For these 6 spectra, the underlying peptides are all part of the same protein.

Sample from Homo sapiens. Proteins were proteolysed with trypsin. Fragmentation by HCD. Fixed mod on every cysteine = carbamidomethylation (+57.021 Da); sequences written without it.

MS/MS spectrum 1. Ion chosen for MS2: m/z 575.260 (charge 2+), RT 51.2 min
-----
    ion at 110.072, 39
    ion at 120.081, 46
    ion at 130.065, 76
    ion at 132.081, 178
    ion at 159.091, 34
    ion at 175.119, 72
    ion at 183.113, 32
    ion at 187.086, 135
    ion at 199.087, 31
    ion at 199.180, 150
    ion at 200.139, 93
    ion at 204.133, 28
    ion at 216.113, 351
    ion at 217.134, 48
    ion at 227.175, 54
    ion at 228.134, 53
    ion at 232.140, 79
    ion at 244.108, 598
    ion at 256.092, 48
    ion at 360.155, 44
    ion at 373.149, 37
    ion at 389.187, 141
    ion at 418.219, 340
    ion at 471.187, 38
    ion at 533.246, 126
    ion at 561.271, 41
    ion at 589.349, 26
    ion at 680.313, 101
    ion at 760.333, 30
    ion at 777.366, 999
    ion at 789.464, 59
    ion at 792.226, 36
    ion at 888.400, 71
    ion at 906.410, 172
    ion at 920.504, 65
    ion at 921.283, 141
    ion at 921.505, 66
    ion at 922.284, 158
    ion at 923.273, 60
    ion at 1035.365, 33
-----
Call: GWEPFDWGR 99%
Peak annotations:
-----
    ion at 110.072, 39 unassigned
    ion at 120.081, 46 immonium F
    ion at 130.065, 76 unassigned
    ion at 132.081, 178 unassigned
    ion at 159.091, 34 immonium W
    ion at 175.119, 72 y1
    ion at 183.113, 32 unassigned
    ion at 187.086, 135 unassigned
    ion at 199.087, 31 unassigned
    ion at 199.180, 150 unassigned
    ion at 200.139, 93 unassigned
    ion at 204.133, 28 unassigned
    ion at 216.113, 351 a2
    ion at 217.134, 48 unassigned
    ion at 227.175, 54 unassigned
    ion at 228.134, 53 unassigned
    ion at 232.140, 79 y2
    ion at 244.108, 598 b2
    ion at 256.092, 48 unassigned
    ion at 360.155, 44 int PFD
    ion at 373.149, 37 b3
    ion at 389.187, 141 y6++
    ion at 418.219, 340 y3
    ion at 471.187, 38 unassigned
    ion at 533.246, 126 y4
    ion at 561.271, 41 unassigned
    ion at 589.349, 26 unassigned
    ion at 680.313, 101 y5
    ion at 760.333, 30 unassigned
    ion at 777.366, 999 y6
    ion at 789.464, 59 unassigned
    ion at 792.226, 36 unassigned
    ion at 888.400, 71 y7-H2O
    ion at 906.410, 172 y7
    ion at 920.504, 65 unassigned
    ion at 921.283, 141 unassigned
    ion at 921.505, 66 unassigned
    ion at 922.284, 158 unassigned
    ion at 923.273, 60 unassigned
    ion at 1035.365, 33 unassigned
-----

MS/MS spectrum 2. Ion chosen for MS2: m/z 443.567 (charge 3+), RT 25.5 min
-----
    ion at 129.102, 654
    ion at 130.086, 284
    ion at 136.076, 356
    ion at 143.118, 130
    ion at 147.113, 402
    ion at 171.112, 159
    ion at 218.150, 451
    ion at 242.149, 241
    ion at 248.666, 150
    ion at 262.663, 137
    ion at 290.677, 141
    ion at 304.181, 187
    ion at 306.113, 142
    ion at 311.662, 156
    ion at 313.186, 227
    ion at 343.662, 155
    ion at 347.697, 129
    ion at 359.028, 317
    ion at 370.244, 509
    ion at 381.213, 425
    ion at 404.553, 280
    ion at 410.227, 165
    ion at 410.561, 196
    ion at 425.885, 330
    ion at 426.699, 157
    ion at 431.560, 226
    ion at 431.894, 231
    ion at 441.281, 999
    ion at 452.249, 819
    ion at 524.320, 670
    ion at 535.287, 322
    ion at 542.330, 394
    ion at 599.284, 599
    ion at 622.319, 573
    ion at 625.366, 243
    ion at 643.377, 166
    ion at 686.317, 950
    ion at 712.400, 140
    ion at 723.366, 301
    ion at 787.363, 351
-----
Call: KGLAATTSM(ox)AYAK 99%
Peak annotations:
-----
    ion at 129.102, 654 y1-H2O
    ion at 130.086, 284 y1-NH3
    ion at 136.076, 356 immonium Y
    ion at 143.118, 130 int GL-CO
    ion at 147.113, 402 y1
    ion at 171.112, 159 int GL
    ion at 218.150, 451 y2
    ion at 242.149, 241 int GLA
    ion at 248.666, 150 unassigned
    ion at 262.663, 137 b6-H2O++
    ion at 290.677, 141 unassigned
    ion at 304.181, 187 unassigned
    ion at 306.113, 142 int SM(ox)A
    ion at 311.662, 156 y6-CH4SO++
    ion at 313.186, 227 b7-H2O++
    ion at 343.662, 155 y6++
    ion at 347.697, 129 unassigned
    ion at 359.028, 317 unassigned
    ion at 370.244, 509 b4
    ion at 381.213, 425 y3
    ion at 404.553, 280 unassigned
    ion at 410.227, 165 unassigned
    ion at 410.561, 196 unassigned
    ion at 425.885, 330 unassigned
    ion at 426.699, 157 unassigned
    ion at 431.560, 226 unassigned
    ion at 431.894, 231 unassigned
    ion at 441.281, 999 b5
    ion at 452.249, 819 y4
    ion at 524.320, 670 b6-H2O
    ion at 535.287, 322 y5-CH4SO
    ion at 542.330, 394 b6
    ion at 599.284, 599 y5
    ion at 622.319, 573 y6-CH4SO
    ion at 625.366, 243 b7-H2O
    ion at 643.377, 166 b7
    ion at 686.317, 950 y6
    ion at 712.400, 140 b8-H2O
    ion at 723.366, 301 y7-CH4SO
    ion at 787.363, 351 y7
-----

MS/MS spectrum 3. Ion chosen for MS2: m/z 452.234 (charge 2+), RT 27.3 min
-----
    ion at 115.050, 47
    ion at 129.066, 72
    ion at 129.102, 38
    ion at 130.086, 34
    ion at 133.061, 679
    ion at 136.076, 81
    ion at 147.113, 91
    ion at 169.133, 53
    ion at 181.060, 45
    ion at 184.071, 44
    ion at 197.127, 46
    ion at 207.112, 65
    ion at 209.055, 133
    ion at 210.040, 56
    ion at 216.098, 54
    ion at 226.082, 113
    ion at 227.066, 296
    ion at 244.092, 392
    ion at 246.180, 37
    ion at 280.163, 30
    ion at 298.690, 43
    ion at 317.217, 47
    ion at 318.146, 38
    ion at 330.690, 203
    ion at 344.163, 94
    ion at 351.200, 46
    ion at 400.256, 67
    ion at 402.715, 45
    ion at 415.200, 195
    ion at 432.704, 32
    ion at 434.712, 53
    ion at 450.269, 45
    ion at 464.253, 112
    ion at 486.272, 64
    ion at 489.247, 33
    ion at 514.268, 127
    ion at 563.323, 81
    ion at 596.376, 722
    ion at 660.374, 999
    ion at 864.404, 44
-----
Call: DQPVM(ox)AVK 99%
Peak annotations:
-----
    ion at 115.050, 47 unassigned
    ion at 129.066, 72 unassigned
    ion at 129.102, 38 y1-H2O
    ion at 130.086, 34 y1-NH3
    ion at 133.061, 679 unassigned
    ion at 136.076, 81 unassigned
    ion at 147.113, 91 y1
    ion at 169.133, 53 int PV-CO
    ion at 181.060, 45 unassigned
    ion at 184.071, 44 unassigned
    ion at 197.127, 46 int PV
    ion at 207.112, 65 unassigned
    ion at 209.055, 133 unassigned
    ion at 210.040, 56 unassigned
    ion at 216.098, 54 a2
    ion at 226.082, 113 b2-H2O
    ion at 227.066, 296 b2-NH3
    ion at 244.092, 392 b2
    ion at 246.180, 37 y2
    ion at 280.163, 30 unassigned
    ion at 298.690, 43 y6-CH4SO++
    ion at 317.217, 47 y3
    ion at 318.146, 38 int VM(ox)A
    ion at 330.690, 203 y6++
    ion at 344.163, 94 int PVM(ox)
    ion at 351.200, 46 unassigned
    ion at 400.256, 67 y4-CH4SO
    ion at 402.715, 45 unassigned
    ion at 415.200, 195 int PVM(ox)A
    ion at 432.704, 32 unassigned
    ion at 434.712, 53 unassigned
    ion at 450.269, 45 unassigned
    ion at 464.253, 112 y4
    ion at 486.272, 64 unassigned
    ion at 489.247, 33 unassigned
    ion at 514.268, 127 int PVM(ox)AV
    ion at 563.323, 81 y5
    ion at 596.376, 722 y6-CH4SO
    ion at 660.374, 999 y6
    ion at 864.404, 44 unassigned
-----

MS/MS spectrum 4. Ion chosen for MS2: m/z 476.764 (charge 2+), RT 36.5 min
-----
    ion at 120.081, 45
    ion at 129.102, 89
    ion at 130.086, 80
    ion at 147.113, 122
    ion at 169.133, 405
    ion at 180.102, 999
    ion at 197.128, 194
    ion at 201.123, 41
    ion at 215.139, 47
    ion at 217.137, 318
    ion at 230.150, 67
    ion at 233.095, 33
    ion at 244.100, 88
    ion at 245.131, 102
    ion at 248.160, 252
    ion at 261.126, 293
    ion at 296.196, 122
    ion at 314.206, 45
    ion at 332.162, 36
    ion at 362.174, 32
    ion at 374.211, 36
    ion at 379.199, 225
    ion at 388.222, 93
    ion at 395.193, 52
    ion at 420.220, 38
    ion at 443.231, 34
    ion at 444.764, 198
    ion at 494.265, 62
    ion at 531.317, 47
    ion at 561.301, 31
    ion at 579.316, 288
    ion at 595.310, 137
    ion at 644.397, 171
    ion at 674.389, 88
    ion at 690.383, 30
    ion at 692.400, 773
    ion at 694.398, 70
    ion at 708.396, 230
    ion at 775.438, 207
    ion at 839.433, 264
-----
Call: LM(ox)LTVMTK 99%
Peak annotations:
-----
    ion at 120.081, 45 unassigned
    ion at 129.102, 89 y1-H2O
    ion at 130.086, 80 y1-NH3
    ion at 147.113, 122 y1
    ion at 169.133, 405 unassigned
    ion at 180.102, 999 unassigned
    ion at 197.128, 194 b2-CH4SO
    ion at 201.123, 41 unassigned
    ion at 215.139, 47 unassigned
    ion at 217.137, 318 unassigned
    ion at 230.150, 67 y2-H2O
    ion at 233.095, 33 unassigned
    ion at 244.100, 88 unassigned
    ion at 245.131, 102 unassigned
    ion at 248.160, 252 y2
    ion at 261.126, 293 b2
    ion at 296.196, 122 int LTV-H2O
    ion at 314.206, 45 int LTV
    ion at 332.162, 36 int TVM
    ion at 362.174, 32 y3-NH3
    ion at 374.211, 36 b3
    ion at 379.199, 225 y3
    ion at 388.222, 93 y7-CH4SO++
    ion at 395.193, 52 unassigned
    ion at 420.220, 38 y7++
    ion at 443.231, 34 unassigned
    ion at 444.764, 198 p-CH4SO++
    ion at 494.265, 62 unassigned
    ion at 531.317, 47 unassigned
    ion at 561.301, 31 y5-H2O
    ion at 579.316, 288 y5
    ion at 595.310, 137 unassigned
    ion at 644.397, 171 unassigned
    ion at 674.389, 88 y6-H2O
    ion at 690.383, 30 unassigned
    ion at 692.400, 773 y6
    ion at 694.398, 70 unassigned
    ion at 708.396, 230 unassigned
    ion at 775.438, 207 y7-CH4SO
    ion at 839.433, 264 y7
-----

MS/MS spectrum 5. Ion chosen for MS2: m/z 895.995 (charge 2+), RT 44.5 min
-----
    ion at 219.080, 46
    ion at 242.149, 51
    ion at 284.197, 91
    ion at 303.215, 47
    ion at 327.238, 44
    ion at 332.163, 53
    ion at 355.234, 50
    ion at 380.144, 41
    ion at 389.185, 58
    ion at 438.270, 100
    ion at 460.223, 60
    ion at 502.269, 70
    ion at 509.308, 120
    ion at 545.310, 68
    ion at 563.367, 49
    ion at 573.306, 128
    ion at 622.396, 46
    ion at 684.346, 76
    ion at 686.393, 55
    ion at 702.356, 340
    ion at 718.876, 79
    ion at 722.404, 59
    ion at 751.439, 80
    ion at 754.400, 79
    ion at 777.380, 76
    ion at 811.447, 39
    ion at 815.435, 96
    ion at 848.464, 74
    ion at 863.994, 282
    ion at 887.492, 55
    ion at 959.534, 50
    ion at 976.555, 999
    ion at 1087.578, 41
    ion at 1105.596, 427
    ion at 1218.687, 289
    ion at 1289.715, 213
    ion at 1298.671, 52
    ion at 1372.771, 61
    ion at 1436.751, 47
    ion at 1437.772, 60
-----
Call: LGLAM(ox)ALEPNTTFLRK 99%
Peak annotations:
-----
    ion at 219.080, 46 int AM(ox)
    ion at 242.149, 51 int GLA
    ion at 284.197, 91 b3
    ion at 303.215, 47 y2
    ion at 327.238, 44 a4
    ion at 332.163, 53 int LAM(ox)
    ion at 355.234, 50 b4
    ion at 380.144, 41 unassigned
    ion at 389.185, 58 int GLAM(ox)
    ion at 438.270, 100 b5-CH4SO
    ion at 460.223, 60 unassigned
    ion at 502.269, 70 b5
    ion at 509.308, 120 b6-CH4SO
    ion at 545.310, 68 a6
    ion at 563.367, 49 y4
    ion at 573.306, 128 b6
    ion at 622.396, 46 b7-CH4SO
    ion at 684.346, 76 unassigned
    ion at 686.393, 55 b7
    ion at 702.356, 340 unassigned
    ion at 718.876, 79 y12++
    ion at 722.404, 59 y13-CH4SO++
    ion at 751.439, 80 b8-CH4SO
    ion at 754.400, 79 y13++
    ion at 777.380, 76 unassigned
    ion at 811.447, 39 unassigned
    ion at 815.435, 96 b8
    ion at 848.464, 74 unassigned
    ion at 863.994, 282 p-CH4SO++
    ion at 887.492, 55 p-NH3++
    ion at 959.534, 50 y8-NH3
    ion at 976.555, 999 y8
    ion at 1087.578, 41 y9-H2O
    ion at 1105.596, 427 y9
    ion at 1218.687, 289 y10
    ion at 1289.715, 213 y11
    ion at 1298.671, 52 unassigned
    ion at 1372.771, 61 unassigned
    ion at 1436.751, 47 y12
    ion at 1437.772, 60 unassigned
-----

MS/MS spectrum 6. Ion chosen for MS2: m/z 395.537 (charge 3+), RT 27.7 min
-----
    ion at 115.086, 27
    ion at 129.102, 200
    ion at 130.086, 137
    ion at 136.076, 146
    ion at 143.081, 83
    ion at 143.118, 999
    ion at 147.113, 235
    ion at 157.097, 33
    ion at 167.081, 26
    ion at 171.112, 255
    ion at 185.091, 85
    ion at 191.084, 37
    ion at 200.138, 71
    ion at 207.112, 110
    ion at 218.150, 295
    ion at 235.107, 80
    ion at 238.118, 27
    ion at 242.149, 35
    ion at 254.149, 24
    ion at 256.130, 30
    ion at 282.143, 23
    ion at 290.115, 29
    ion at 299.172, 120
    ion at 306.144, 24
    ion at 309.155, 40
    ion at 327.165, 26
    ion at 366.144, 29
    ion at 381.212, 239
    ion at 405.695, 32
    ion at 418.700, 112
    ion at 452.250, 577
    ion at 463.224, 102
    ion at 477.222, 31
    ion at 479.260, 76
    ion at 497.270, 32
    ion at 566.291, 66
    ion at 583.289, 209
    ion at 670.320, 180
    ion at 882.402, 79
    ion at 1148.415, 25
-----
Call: GLAATTSMAYAK 99%
Peak annotations:
-----
    ion at 115.086, 27 int AA-CO
    ion at 129.102, 200 y1-H2O
    ion at 130.086, 137 y1-NH3
    ion at 136.076, 146 immonium Y
    ion at 143.081, 83 int AA
    ion at 143.118, 999 a2
    ion at 147.113, 235 y1
    ion at 157.097, 33 unassigned
    ion at 167.081, 26 unassigned
    ion at 171.112, 255 b2
    ion at 185.091, 85 unassigned
    ion at 191.084, 37 unassigned
    ion at 200.138, 71 y2-H2O
    ion at 207.112, 110 int AY-CO
    ion at 218.150, 295 y2
    ion at 235.107, 80 int AY
    ion at 238.118, 27 unassigned
    ion at 242.149, 35 b3
    ion at 254.149, 24 unassigned
    ion at 256.130, 30 unassigned
    ion at 282.143, 23 unassigned
    ion at 290.115, 29 int SMA
    ion at 299.172, 120 unassigned
    ion at 306.144, 24 int AYA
    ion at 309.155, 40 unassigned
    ion at 327.165, 26 unassigned
    ion at 366.144, 29 unassigned
    ion at 381.212, 239 y3
    ion at 405.695, 32 unassigned
    ion at 418.700, 112 unassigned
    ion at 452.250, 577 y4
    ion at 463.224, 102 y9-H2O++
    ion at 477.222, 31 unassigned
    ion at 479.260, 76 unassigned
    ion at 497.270, 32 b6-H2O
    ion at 566.291, 66 unassigned
    ion at 583.289, 209 y5
    ion at 670.320, 180 y6
    ion at 882.402, 79 unassigned
    ion at 1148.415, 25 unassigned
-----

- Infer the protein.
  Fanconi anemia group E protein (FANCE, Q9HB96).

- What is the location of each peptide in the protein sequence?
  GWEPFDWGR (54-62), DQPVMAVK (253-260), KGLAATTSMAYAK (479-491), GLAATTSMAYAK (480-491), LMLTVMTK (492-499), LGLAMALEPNTTFLRK (510-525).

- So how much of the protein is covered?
  54 of 536 residues (10%).